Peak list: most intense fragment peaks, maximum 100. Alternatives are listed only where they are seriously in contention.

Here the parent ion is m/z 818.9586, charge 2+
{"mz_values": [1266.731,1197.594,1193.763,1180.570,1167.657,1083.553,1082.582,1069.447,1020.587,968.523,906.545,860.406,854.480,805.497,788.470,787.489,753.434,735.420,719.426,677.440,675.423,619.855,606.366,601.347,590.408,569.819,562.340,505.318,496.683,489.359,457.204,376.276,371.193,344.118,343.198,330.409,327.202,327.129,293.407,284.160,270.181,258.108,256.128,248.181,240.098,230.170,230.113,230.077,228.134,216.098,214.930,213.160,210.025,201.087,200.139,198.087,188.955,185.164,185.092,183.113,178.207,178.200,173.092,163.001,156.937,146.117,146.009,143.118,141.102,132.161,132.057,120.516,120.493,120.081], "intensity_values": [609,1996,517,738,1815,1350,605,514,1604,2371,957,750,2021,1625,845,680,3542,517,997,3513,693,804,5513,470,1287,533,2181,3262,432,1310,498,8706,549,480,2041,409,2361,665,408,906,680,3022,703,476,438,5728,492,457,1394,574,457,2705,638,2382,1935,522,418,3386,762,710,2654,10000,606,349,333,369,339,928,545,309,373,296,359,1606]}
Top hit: AEGIVFNTQSTIK[TMT6plex]
Probability correct: 0.99
Theoretical neutral mass: 1635.9035 Da; Error: -0.5 ppm; Share of listed intensity explained: 37%; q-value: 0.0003; From protein: Alpha-aminoadipic semialdehyde synthase, mitochondrial (Aass, Q99K67); Residues: 913-925; Protein's organism: Mus musculus; Measured neutral mass: 1635.903 Da; Order taken from the database: A1-E2
Peak labels: y1 at 376.276 | y2 at 489.359 | y3 at 590.408 | y4 at 677.440 | y5 at 805.497 | y6 at 906.545 | y7 at 1020.587 | y8 at 1167.657 | y9 at 1266.731 | b2 at 201.087 | b3 at 258.108 | b4 at 371.193 | y5-H2O at 787.489 | y5-NH3 at 788.470 | b3-H2O at 240.098 | a2 at 173.092 | a3 at 230.113 | a4 at 343.198 | internal GIV at 270.181 | immonium F at 120.081 | whole tag at 230.170

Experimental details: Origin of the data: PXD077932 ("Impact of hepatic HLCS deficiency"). The sample under study is from Mus musculus. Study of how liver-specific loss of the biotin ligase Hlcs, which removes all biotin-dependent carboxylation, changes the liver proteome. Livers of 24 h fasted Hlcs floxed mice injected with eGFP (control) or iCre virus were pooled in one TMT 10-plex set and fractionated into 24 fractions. Recorded for this sample: run type: fraction series; material: liver; genotype: Hlcs floxed; time: 24 h fasted; tmt mix: eGFP-injected control and iCre-injected Hlcs liver knockout; fraction: 14. Digested with trypsin. These are HCD spectra acquired on Orbitrap Fusion Lumos.